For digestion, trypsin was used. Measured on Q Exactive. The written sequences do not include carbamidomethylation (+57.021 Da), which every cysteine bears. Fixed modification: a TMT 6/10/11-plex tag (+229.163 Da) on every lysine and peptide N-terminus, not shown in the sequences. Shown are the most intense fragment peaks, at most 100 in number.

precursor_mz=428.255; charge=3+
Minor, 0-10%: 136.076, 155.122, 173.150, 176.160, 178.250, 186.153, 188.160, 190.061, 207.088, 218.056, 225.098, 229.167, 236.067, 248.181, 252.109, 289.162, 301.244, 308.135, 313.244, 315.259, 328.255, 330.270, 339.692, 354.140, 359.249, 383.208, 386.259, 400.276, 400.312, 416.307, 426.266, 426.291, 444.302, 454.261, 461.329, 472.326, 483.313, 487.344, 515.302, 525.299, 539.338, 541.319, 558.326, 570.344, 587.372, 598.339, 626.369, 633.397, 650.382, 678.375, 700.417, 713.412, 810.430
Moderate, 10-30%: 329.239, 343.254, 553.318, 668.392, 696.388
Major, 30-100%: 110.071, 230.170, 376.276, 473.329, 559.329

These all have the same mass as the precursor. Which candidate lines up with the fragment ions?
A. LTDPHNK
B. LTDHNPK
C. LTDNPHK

The answer is B.

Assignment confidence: 99%
Ion assignments:
y1	376.276
y2	473.329
y3	587.372
b1	343.254
b2	444.302
b3	559.329
b4	696.388
b5	810.430
y1-NH3	359.249
y3-NH3	570.344
b2-H2O	426.291
b3-H2O	541.319
b4-H2O	678.375
b4-H2O^2	339.692
a1	315.259
a2	416.307
a4	668.392
int HN	252.109
int TDH	354.140
imm. H	110.071
whole tag	230.170